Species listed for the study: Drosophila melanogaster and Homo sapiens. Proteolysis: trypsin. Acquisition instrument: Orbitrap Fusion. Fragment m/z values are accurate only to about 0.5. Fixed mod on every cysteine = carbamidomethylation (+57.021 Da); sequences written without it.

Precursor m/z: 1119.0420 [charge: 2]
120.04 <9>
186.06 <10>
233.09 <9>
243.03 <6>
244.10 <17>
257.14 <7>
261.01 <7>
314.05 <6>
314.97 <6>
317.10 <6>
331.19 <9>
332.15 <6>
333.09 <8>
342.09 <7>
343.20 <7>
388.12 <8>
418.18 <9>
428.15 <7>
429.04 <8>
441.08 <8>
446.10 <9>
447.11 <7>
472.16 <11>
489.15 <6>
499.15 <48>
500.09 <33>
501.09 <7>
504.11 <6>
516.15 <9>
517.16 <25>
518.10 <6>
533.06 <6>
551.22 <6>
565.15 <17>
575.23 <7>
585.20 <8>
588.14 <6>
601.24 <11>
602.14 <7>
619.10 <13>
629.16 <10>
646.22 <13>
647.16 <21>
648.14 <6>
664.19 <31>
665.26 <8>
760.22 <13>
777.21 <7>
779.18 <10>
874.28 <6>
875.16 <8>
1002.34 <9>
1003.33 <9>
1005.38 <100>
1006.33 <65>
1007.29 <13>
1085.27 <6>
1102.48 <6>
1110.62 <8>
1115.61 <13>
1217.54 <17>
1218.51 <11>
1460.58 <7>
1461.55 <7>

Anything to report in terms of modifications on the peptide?
No, none.

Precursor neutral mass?
Multiplying (m/z − 1.00728) by 2 gives a neutral mass of 2236.069 Da.

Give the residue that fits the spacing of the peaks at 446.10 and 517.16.
For a gap of 71.06, the match is alanine (A), with residue mass 71.04.

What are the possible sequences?
EMANAFINEVLPEDVFSSPK - near certain, 98%

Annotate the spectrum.
244.10 (y2), 331.19 (y3), 418.18 (y4), 565.15 (y5), 779.18 (y7), 1005.38 (y9), 1217.54 (y11), 1460.58 (y13), 261.01 (b2), 446.10 (b4), 517.16 (b5), 777.21 (b7), 243.03 (b2-H2O), 428.15 (b4-H2O), 429.04 (b4-NH3), 499.15 (b5-H2O), 647.16 (b6-NH3), 760.22 (b7-NH3), 874.28 (b8-NH3), 1002.34 (b9-H2O), 1003.33 (b9-NH3), 1102.48 (b10-NH3), 233.09 (a2), 489.15 (a5), 646.22 (b6-H2O or y6-H2O), 664.19 (b6 or y6), 120.04 (imm. F), 518.10 (b5 isotope), 648.14 (b6-NH3 isotope), 1006.33 (y9 isotope), 1218.51 (y11 isotope), 1461.55 (y13 isotope)

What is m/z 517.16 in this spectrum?
The peak at m/z 517.16 belongs to b5, i.e. the first 5 residues (EMANA), charge 1+.

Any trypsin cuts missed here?
Zero.

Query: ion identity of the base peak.
Ion y9 is the peak at m/z 1005.38: the last 9 residues (PEDVFSSPK), charge 1+.